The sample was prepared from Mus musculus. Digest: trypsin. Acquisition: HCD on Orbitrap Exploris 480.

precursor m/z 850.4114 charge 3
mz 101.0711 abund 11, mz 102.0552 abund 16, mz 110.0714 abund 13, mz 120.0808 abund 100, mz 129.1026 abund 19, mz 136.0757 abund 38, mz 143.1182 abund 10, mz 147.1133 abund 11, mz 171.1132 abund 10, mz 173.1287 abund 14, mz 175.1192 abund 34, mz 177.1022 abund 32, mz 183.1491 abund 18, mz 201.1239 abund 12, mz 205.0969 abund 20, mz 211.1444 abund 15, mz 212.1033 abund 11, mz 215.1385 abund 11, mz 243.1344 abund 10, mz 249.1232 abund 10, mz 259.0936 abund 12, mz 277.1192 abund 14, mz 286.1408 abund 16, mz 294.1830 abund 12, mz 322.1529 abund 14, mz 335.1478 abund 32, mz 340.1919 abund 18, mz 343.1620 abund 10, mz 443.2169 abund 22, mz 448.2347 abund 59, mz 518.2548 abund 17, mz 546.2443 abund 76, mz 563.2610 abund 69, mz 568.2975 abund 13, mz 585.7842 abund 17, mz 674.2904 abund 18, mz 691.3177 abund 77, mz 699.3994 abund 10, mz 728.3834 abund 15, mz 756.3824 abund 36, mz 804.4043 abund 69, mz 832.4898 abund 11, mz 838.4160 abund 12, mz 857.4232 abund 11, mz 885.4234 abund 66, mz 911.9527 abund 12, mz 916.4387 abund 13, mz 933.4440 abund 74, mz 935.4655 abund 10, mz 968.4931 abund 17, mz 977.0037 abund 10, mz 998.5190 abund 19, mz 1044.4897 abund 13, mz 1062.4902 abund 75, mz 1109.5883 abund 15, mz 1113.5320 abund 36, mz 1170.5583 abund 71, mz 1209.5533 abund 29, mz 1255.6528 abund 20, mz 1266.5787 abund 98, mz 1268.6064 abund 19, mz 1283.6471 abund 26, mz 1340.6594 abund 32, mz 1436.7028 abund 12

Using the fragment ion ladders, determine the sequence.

Converting the precursor at m/z 850.4114 (3+) to neutral mass gives 2548.212 Da.

y ions: C-terminus first, starting mass water plus a proton (19.018):
y1 175.1192: +156.1014 = R
y2 335.1478: +160.0286 = C(+57.02)
y3 448.2347: +113.0869 = L/I
y4 563.2610: +115.0263 = D
y5 691.3177: +128.0567 = Q
y6 804.4043: +113.0866 = L/I
y7 933.4440: +129.0397 = E
y8 1062.4902: +129.0462 = E
y9 1209.5533: +147.0631 = F
y10 1266.5787: +57.0254 = G
y12 1436.7028: +170.1241 = a gap that may be A + V, or G + L/I (this step gives no order)
The last y ion falls 1112.52 short of MH+, which corresponds to an unread stretch

b series | from N-terminus | start H+ (1.007):
b? 546.2443: +545.2370 = an unread stretch
b? 756.3824: +210.1381 = a gap that may be L/I + P (this step gives no order)
b? 885.4234: +129.0410 = E
b? 998.5190: +113.0956 = L/I
b? 1113.5320: +115.0130 = D
b? 1170.5583: +57.0263 = G
b? 1283.6471: +113.0888 = L/I
b? 1340.6594: +57.0123 = G

Sequence with mass gaps: <545.2370><210.1381>ELDGLGFEELQDLC[Carbamidomethyl]R. Each L may be isoleucine.

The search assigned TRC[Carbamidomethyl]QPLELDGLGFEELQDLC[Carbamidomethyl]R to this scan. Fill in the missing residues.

545.2370 = TRC[Carbamidomethyl]Q (calculated 545.238)
210.1381 = PL (calculated 210.137)
Total: 2548.205 Da calculated, 2548.212 Da from the precursor.

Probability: 99%
Fragment assignments: {"175.12": "y(1)", "335.15": "y(2)", "448.23": "y(3)", "563.26": "y(4)", "691.32": "y(5)", "804.40": "y(6)", "933.44": "y(7)", "1062.49": "y(8)", "1209.55": "y(9)", "1266.58": "y(10)", "1436.70": "y(12)", "546.24": "b(4)", "322.15": "b(5) 2+", "756.38": "b(6)", "885.42": "b(7)", "443.22": "b(7) 2+", "998.52": "b(8)", "1113.53": "b(9)", "1170.56": "b(10)", "585.78": "b(10) 2+", "1283.65": "b(11)", "1340.66": "b(12)", "674.29": "y(5)-NH3", "1044.49": "y(8)-H2O", "518.25": "a(4)", "728.38": "a(6)", "1255.65": "a(11)", "143.12": "int. GL-CO", "171.11": "int. GL", "177.10": "int. GF-CO", "183.15": "int. PL-CO", "205.10": "int. GF", "211.14": "int. PL", "215.14": "int. LE-CO", "243.13": "int. LE", "249.12": "int. FE-CO", "259.09": "int. EE", "277.12": "int. FE", "286.14": "int. LDG", "343.16": "int. DGLG", "568.30": "int. PLELD", "101.07": "imm(Q)", "102.06": "imm(E)", "120.08": "imm(F)"}